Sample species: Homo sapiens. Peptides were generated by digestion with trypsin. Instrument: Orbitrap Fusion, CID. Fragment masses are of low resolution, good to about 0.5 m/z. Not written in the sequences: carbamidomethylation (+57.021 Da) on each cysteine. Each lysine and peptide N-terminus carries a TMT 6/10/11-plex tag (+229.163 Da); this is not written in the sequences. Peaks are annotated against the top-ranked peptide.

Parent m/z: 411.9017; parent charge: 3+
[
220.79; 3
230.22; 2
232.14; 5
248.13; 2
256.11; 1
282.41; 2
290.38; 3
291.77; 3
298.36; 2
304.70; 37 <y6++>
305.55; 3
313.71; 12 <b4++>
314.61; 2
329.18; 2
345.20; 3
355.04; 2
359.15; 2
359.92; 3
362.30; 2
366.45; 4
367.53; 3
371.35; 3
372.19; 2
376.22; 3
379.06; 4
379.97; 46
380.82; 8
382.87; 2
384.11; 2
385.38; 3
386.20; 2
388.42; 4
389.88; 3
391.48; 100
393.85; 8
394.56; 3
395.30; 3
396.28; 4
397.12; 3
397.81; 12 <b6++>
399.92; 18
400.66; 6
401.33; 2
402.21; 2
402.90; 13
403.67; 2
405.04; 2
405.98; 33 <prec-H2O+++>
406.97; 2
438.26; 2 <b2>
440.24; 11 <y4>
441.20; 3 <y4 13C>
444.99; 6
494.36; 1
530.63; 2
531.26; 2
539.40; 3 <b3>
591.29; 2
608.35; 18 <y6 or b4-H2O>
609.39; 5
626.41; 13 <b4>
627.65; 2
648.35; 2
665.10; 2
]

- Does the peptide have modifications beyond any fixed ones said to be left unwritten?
  None to report.

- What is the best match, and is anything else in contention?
  AHTSPAPAPR
Estimated confidence: fairly high

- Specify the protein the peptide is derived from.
  Arf-GAP with Rho-GAP domain, ANK repeat and PH domain-containing protein 1 (ARAP1, Q96P48), residues 67 to 76.

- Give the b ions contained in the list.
  b2, b3, b4 and b6.

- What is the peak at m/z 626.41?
  Ion b4 is the peak at m/z 626.41: the first 4 residues (AHTS), charge 1+.